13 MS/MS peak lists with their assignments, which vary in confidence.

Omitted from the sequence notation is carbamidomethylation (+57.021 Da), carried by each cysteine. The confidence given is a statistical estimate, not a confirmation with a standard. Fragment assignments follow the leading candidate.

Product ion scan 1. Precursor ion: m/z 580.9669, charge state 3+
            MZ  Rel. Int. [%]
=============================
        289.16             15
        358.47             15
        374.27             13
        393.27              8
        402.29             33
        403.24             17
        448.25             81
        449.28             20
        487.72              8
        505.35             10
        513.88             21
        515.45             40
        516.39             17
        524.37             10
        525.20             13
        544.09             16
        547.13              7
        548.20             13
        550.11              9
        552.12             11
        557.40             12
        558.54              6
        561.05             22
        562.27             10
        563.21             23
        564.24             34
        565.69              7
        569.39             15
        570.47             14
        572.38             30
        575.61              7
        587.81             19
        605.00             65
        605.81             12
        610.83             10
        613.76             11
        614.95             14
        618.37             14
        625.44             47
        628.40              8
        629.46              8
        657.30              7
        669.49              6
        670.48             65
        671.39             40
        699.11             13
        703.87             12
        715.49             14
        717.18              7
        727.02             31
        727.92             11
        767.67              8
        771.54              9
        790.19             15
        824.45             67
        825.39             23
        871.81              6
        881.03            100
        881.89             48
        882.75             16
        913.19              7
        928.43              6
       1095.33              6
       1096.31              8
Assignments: nothing assigned
Sequences that fit: unidentified

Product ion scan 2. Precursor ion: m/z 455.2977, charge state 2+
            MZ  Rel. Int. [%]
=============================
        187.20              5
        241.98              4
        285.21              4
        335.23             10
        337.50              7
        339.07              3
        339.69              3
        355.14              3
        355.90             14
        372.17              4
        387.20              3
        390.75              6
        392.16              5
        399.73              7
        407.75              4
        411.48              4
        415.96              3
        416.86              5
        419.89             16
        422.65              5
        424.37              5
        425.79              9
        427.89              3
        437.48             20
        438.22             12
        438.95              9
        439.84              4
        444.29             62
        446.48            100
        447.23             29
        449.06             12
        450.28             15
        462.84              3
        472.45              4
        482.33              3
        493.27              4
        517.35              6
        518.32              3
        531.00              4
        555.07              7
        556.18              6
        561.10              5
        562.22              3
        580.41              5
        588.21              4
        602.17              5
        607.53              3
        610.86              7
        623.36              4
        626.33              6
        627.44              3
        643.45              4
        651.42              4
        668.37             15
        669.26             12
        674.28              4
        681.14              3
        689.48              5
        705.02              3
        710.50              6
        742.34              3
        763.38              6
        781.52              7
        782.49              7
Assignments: 668.37 y6+, 781.52 y7+, 355.14 b3+, 626.33 b6+, 438.22 b4-H2O+, 446.48 precursor-H2O++, 447.23 precursor-NH3++, 627.44 b6+ isotope
Sequences that fit:
* KLITAVHK - 60%

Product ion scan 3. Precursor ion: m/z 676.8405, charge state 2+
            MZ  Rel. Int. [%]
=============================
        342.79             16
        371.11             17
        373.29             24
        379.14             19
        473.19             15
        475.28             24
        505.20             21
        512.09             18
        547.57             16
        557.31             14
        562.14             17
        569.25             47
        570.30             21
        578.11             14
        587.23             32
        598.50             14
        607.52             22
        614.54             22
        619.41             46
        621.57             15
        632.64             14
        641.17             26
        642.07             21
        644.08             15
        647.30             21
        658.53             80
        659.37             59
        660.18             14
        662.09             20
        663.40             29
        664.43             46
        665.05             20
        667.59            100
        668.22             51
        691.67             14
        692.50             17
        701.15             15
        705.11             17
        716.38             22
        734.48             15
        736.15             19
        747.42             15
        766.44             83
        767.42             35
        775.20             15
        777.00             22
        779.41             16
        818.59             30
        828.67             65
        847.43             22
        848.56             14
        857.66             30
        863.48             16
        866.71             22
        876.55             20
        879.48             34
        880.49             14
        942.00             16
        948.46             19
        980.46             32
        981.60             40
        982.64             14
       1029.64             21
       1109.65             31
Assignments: 619.41 y5+, 766.44 y6+, 879.48 y7+, 980.46 y8+, 1109.65 y9+, 373.29 b3+, 587.23 b5+, 734.48 b6+, 569.25 b5-H2O+, 716.38 b6-H2O+, 667.59 precursor-H2O++, 767.42 y6+ isotope, 880.49 y7+ isotope
Sequences that fit:
* NEETIFPDFLK - 85%
Calculated mass: 1351.6660 Da
Protein: Acetolactate synthase (KP509_27G047300, A0A8T2RI87)
Protein positions: 600-610
Taxon: Ceratopteris richardii
Residues whose order the peaks leave open: N1-E2, P7-K11

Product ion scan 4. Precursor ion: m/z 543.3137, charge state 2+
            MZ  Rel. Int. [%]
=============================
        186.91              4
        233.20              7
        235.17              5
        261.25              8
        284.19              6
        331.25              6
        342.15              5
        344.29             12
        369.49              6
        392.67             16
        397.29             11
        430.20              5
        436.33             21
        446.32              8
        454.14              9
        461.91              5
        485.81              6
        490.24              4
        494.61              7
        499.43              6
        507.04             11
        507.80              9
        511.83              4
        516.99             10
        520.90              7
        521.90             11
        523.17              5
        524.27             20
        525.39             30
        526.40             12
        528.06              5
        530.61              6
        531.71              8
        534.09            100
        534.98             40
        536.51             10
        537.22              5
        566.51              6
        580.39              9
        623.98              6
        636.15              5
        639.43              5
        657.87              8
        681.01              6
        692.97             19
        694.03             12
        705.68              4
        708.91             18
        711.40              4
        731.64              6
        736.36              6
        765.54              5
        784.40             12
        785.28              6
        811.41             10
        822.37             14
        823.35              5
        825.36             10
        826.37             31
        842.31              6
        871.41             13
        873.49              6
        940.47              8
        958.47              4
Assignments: nothing assigned
Sequences that fit: unassigned

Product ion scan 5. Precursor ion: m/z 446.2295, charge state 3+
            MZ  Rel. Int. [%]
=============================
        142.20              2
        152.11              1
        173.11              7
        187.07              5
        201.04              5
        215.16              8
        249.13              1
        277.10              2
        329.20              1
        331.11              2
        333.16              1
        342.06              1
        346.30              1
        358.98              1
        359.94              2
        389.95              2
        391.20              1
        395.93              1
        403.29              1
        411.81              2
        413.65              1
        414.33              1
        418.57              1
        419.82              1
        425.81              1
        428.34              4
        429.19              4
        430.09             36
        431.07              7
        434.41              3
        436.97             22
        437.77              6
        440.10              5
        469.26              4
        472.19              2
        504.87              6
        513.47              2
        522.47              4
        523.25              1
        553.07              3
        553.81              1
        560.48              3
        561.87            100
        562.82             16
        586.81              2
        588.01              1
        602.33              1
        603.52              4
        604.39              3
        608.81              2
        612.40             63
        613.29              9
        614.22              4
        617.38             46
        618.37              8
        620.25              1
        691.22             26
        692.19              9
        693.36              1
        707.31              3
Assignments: 469.26 y7++, 504.87 y8++, 561.87 y9++, 612.40 y10++, 215.16 b2+, 187.07 a2+
Sequences that fit:
* LTNAFEEEQKK - 95%
Calculated mass: 1335.6670 Da
Protein: Protein arginine N-methyltransferase PRMT10 (KP509_01G072300, A0A8T2VI36)
Protein positions: 287-297
Taxon: Ceratopteris richardii
Residues whose order the peaks leave open: F5-K11

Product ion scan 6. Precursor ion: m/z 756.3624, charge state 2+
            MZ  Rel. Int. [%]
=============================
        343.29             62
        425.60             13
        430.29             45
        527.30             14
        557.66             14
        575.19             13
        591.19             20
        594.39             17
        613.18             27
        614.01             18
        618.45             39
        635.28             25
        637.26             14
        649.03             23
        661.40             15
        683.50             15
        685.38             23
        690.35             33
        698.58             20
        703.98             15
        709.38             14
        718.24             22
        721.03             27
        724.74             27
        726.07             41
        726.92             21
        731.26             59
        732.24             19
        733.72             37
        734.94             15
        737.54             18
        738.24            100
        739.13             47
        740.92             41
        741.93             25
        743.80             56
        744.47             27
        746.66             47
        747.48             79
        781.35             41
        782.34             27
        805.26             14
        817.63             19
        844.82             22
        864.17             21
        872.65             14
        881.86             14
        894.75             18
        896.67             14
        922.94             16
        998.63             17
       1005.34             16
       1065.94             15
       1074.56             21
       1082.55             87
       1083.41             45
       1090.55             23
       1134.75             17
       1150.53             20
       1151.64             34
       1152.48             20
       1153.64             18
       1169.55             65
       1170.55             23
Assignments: 343.29 y3+, 430.29 y4+, 731.26 y6+, 1150.53 y9+, 618.45 b5+, 781.35 b6+, 1082.55 b8+, 1169.55 b9+, 747.48 precursor-H2O++, 732.24 y6+ isotope, 1083.41 b8+ isotope, 1170.55 b9+ isotope
Sequences that fit:
* VVYQQYDWSPNL - 85%
Calculated mass: 1510.7092 Da
Protein: DEP domain-containing protein (KP509_23G010000, A0A8T2RXD3)
Protein positions: 648-659
Taxon: Ceratopteris richardii
Residues whose order the peaks leave open: V1-Y3, D7-W8, P10-L12

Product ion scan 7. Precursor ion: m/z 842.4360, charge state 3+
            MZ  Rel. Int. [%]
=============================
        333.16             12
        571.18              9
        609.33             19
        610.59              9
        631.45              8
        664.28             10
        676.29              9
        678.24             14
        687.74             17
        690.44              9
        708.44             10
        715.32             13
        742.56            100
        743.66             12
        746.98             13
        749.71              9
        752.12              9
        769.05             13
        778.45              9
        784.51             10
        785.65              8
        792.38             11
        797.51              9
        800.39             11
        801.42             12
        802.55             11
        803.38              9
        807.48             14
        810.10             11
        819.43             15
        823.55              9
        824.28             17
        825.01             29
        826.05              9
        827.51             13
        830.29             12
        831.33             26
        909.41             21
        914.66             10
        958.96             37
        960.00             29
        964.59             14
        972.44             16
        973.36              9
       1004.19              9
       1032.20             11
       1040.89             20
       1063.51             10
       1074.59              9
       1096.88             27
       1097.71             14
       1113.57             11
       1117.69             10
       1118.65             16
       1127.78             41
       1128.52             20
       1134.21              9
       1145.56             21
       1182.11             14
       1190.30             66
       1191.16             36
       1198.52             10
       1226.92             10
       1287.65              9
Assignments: nothing assigned
Sequences that fit: unknown

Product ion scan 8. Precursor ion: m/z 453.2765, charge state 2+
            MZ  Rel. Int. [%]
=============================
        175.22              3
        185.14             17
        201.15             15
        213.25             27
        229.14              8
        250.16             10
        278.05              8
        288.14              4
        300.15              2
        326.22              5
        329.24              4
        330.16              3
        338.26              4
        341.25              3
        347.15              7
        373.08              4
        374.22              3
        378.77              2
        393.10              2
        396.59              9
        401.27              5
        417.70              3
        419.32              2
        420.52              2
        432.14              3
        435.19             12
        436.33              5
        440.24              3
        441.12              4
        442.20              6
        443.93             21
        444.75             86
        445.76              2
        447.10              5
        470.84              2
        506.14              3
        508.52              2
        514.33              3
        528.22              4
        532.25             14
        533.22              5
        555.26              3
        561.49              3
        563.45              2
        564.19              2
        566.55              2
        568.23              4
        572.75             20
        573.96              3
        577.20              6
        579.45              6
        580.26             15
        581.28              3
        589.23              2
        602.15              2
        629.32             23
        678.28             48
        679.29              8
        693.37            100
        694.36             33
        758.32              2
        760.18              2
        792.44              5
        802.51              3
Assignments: 175.22 y1+, 338.26 y2+, 580.26 y4+, 693.37 y5+, 792.44 y6+, 396.59 y6++, 213.25 b2+, 326.22 b3+, 568.23 b5+, 185.14 a2+, 581.28 y4+ isotope, 694.36 y5+ isotope
Sequences that fit:
* IVLELYR - 50%

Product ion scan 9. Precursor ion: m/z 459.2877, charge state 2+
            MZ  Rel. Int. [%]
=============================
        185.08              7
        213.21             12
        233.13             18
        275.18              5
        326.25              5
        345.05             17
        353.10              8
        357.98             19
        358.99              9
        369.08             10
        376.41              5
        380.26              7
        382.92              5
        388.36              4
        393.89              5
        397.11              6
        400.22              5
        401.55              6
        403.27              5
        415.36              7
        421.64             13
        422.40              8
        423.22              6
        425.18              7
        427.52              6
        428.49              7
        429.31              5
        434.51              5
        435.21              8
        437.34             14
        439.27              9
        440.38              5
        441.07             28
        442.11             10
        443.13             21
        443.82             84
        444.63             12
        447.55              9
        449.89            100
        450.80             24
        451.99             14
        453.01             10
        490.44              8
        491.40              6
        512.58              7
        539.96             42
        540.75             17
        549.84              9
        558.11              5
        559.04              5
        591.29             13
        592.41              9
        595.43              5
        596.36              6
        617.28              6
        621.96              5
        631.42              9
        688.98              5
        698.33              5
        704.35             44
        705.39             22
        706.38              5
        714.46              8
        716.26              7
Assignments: nothing assigned
Sequences that fit: not identified

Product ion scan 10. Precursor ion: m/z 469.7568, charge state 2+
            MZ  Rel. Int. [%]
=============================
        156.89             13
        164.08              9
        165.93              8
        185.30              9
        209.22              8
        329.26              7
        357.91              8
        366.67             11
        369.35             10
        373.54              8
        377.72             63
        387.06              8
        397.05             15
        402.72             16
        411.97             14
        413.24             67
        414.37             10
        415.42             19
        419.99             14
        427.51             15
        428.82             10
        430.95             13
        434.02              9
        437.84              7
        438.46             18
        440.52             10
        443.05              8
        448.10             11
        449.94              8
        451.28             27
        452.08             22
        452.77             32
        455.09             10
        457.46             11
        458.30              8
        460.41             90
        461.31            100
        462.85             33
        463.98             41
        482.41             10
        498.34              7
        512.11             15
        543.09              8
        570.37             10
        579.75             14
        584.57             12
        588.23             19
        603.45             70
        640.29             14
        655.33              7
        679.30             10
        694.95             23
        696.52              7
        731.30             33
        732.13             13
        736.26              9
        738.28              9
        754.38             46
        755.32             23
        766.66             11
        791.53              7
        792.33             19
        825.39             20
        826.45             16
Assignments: 512.11 y4+, 640.29 y5+, 754.38 y6+, 377.72 y6++, 825.39 y7+, 413.24 y7++, 679.30 b6+, 792.33 b7+, 460.41 precursor-H2O++, 755.32 y6+ isotope
Sequences that fit:
* IANQDHLK - 95%
Calculated mass: 937.4981 Da
Protein: Glycine cleavage system H protein (KP509_01G108100, A0A8T2VPK7)
Protein positions: 132-139
Taxon: Ceratopteris richardii
Residues whose order the peaks leave open: D5-H6

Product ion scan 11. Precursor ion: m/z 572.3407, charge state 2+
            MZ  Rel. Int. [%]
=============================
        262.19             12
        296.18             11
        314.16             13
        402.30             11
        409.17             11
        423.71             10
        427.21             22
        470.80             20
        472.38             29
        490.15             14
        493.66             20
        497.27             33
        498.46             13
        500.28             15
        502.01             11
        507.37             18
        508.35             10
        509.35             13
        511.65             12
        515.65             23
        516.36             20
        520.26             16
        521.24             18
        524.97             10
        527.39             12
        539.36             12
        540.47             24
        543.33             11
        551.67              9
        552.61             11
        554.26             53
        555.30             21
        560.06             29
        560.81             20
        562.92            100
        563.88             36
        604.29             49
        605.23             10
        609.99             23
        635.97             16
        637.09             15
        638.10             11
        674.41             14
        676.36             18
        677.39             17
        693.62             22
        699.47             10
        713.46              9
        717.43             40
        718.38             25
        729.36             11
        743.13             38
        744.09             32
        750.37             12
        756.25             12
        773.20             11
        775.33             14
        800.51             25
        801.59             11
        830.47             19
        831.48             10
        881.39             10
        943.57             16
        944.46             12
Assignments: 262.19 y2+, 604.29 y5+, 717.43 y6+, 427.21 b4+, 540.47 b5+, 562.92 precursor-H2O++, 605.23 y5+ isotope
Sequences that fit:
* LVLTIDNISR - 40%

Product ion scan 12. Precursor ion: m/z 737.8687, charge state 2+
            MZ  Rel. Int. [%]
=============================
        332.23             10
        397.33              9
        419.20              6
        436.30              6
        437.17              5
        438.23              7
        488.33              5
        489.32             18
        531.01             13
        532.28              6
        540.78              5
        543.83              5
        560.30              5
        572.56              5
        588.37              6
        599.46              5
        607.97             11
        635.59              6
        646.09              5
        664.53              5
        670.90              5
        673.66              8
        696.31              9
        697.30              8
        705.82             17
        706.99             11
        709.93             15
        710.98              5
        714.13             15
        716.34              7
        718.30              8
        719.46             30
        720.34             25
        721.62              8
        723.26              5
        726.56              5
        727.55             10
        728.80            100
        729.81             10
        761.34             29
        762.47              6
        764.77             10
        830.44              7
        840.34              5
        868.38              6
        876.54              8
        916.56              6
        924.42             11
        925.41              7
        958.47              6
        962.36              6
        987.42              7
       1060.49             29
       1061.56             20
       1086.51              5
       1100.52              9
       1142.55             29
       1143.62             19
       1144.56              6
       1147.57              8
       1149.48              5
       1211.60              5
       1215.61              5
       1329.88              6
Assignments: 761.34 y7+, 876.54 y8+, 1060.49 y10+, 531.01 y10++, 1147.57 y11+, 714.13 b8+, 560.30 y5-NH3+, 397.33 b5-H2O+, 696.31 b8-H2O+, 728.80 precursor-H2O++, 762.47 y7+ isotope, 1061.56 y10+ isotope
Sequences that fit:
* QAGASPSDPSGFVVR - 85%
Calculated mass: 1473.7212 Da
Protein: Nudix hydrolase domain-containing protein (KP509_39G009400, A0A8T2PYK1)
Protein positions: 253-267
Taxon: Ceratopteris richardii
Residues whose order the peaks leave open: Q1-A4, P6-S7, P9-R15

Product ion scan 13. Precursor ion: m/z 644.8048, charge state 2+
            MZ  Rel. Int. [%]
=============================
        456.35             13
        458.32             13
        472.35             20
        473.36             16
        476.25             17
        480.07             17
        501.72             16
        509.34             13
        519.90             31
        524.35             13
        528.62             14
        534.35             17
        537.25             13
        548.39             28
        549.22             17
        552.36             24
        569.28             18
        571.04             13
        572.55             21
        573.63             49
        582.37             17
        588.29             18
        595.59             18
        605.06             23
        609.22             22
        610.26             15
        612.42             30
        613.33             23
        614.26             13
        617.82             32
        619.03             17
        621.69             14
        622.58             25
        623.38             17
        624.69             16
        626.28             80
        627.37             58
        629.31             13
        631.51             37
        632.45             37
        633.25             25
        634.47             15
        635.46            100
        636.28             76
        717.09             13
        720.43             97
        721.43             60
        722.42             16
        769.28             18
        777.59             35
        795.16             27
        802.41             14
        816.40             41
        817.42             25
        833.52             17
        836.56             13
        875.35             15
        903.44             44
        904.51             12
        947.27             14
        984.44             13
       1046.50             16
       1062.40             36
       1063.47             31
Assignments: 476.25 y4+, 605.06 y5+, 720.43 y6+, 833.52 y7+, 947.27 y8+, 1062.40 y9+, 456.35 b4+, 569.28 b5+, 552.36 b5-NH3+, 588.29 y10++ or y5-NH3+, 635.46 precursor-H2O++
Sequences that fit:
* LLDNLDEDADR - 95%
Calculated mass: 1287.5943 Da
Protein: t-SNARE coiled-coil homology domain-containing protein (KP509_32G008200, A0A8T2QS84)
Protein positions: 177-187
Taxon: Ceratopteris richardii
Residues whose order the peaks leave open: D8-R11

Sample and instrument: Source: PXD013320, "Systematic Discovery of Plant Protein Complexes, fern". Derived from Ceratopteris richardii. Protease: trypsin. What were the spectra measured on? Orbitrap Fusion. Fragment tolerance: 0.5 m/z.